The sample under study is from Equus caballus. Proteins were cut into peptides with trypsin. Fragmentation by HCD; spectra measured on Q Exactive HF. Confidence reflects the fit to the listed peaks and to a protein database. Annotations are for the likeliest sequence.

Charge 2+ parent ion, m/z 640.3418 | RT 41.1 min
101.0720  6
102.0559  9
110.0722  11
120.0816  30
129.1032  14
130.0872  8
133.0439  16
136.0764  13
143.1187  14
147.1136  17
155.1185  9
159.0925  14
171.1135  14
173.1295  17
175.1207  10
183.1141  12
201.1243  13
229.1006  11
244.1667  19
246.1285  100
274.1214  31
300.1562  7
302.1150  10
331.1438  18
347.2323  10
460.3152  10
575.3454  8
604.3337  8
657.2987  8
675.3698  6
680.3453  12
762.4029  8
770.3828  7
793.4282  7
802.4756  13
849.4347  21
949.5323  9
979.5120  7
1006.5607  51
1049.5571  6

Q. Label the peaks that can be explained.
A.
147.1136 y1
347.2323 y3
460.3152 y4
575.3454 y5
802.4756 y7
949.5323 y8
1006.5607 y9
274.1214 b2
331.1438 b3
129.1032 y1-18
130.0872 y1-17
133.0439 a1
246.1285 a2
143.1187 internal-LG-28
171.1135 internal-LG
173.1295 internal-LS-28
183.1141 internal-LS-18
201.1243 internal-LS
120.0816 immonium F

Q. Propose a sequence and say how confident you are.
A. C[Carbamidomethyl]LGFNLDLSLK
Chance of being right: 0.99